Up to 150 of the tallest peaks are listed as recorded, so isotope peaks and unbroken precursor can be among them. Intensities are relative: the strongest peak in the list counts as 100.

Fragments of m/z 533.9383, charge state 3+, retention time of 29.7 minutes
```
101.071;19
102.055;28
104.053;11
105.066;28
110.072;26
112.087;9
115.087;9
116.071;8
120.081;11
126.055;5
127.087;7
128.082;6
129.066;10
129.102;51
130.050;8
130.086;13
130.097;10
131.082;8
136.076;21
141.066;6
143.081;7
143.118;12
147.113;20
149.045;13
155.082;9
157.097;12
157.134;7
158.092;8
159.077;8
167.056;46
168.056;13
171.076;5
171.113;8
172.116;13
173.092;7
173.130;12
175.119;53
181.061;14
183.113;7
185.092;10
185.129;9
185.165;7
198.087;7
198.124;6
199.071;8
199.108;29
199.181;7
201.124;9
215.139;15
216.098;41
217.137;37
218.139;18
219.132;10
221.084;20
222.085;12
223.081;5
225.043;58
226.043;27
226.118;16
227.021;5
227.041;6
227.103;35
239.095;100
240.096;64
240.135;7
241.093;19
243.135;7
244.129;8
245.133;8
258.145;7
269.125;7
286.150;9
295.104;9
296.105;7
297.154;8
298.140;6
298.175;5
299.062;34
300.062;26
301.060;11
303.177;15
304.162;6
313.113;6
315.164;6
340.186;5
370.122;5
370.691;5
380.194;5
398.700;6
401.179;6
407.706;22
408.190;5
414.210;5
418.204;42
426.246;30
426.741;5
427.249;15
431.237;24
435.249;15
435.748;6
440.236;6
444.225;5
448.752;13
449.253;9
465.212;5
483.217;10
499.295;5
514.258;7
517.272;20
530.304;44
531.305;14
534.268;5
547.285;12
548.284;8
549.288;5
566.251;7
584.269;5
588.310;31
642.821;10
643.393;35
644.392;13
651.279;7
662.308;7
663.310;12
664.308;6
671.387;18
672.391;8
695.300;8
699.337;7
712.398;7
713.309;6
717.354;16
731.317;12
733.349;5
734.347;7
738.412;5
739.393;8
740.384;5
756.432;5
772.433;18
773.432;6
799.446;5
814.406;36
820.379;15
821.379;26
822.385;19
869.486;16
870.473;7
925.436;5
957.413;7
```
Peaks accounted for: 101.07 -> Q immonium, 102.06 -> a1, 112.09 -> R-17 immonium, 158.09 -> y1-17, 159.08 -> a2, 175.12 -> y1, 286.15 -> y2-17, 297.15 -> b3-18, 298.14 -> b3-17, 303.18 -> y2, 315.16 -> b3, 414.21 -> y3-17, 426.25 -> y7-18^2+, 431.24 -> y3, 435.25 -> y7^2+, 435.75 -> y7^2+ 13C, 483.22 -> b5-18, 530.30 -> y4, 531.31 -> y4 13C, 584.27 -> b6-18, 643.39 -> y5, 644.39 -> y5 13C, 713.31 -> b7-18, 731.32 -> b7, 772.43 -> y6, 773.43 -> y6 13C, 869.49 -> y7, 957.41 -> b9
Peptide call: EGKGETEPEIVQQR (98%)
PTMs: none | Formula: C66H110N20O26 | Share of listed intensity explained: 21% | Bond coverage: 8 of 13 | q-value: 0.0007 | Order not shown by the fragments: E1-K3, G4-E7

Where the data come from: This sample is of Drosophila melanogaster origin. Protease used: trypsin. Instrument and fragmentation method: Q Exactive, HCD.